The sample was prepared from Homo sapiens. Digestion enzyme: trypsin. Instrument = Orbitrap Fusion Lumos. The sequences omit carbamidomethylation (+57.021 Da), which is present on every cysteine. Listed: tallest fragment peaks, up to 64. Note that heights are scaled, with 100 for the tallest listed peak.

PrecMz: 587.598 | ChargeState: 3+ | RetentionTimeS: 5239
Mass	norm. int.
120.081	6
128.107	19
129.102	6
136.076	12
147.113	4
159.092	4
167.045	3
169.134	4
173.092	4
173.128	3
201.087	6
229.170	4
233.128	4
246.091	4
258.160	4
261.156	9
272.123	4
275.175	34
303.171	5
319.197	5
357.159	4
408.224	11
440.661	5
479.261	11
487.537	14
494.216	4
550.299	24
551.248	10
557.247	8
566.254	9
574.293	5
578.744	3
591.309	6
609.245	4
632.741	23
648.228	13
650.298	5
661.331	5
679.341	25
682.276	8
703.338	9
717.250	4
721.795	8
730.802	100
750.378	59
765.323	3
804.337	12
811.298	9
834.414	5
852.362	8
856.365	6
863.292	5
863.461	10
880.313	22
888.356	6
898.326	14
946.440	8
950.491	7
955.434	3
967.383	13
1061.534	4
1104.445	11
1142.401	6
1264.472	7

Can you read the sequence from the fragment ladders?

Since the precursor at m/z 587.598 has charge 3+, its neutral mass is 1759.772 Da.

The y ladder begins at 19.018 (water plus a proton) and is read from the C-terminus:
y1 147.113: +128.095 = K
y2 261.156: +114.043 = N
y3 408.224: +147.068 = F
y4 479.261: +71.037 = A
y5 550.299: +71.038 = A
y6 679.341: +129.042 = E
y7 750.378: +71.037 = A
y8 863.461: +113.083 = L/I
y9 950.491: +87.030 = S
What remains between the final y ion and the whole peptide (MH+)? 810.29 = an unresolved gap

Reading from the N-terminal end, the b series starts at a proton (1.007):
b2 246.091: +245.084 = a gap that may be M + N (this step gives no order)
b ion 648.228: +402.137 = an unresolved gap
b ion 811.298: +163.070 = Y
b ion 898.326: +87.028 = S

Combined: [245.084][402.137]YSLAEAAFNK. These steps give only the mass of each gap. L stands for leucine or isoleucine, which have the same mass.

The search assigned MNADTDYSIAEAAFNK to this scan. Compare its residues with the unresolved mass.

MN weighs 245.083, for the gap of 245.084.
ADTD weighs 402.139, for the gap of 402.137.
Total: 1759.772 Da calculated, 1759.772 Da from the precursor.

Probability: 99%
Fragment assignments: 750.378: y7, 679.341: y6, 550.299: y5, 880.313: b8-H2O, 898.326: b8, 648.228: b6, 136.076: imm Y, 479.261: y4, 408.224: y3, 863.461: y8, 261.156: y2, 811.298: b7, 950.491: y9, 120.081: imm F, 129.102: y1-H2O, 661.331: y6-H2O, 147.113: y1, 272.123: int AEA, 246.091: b2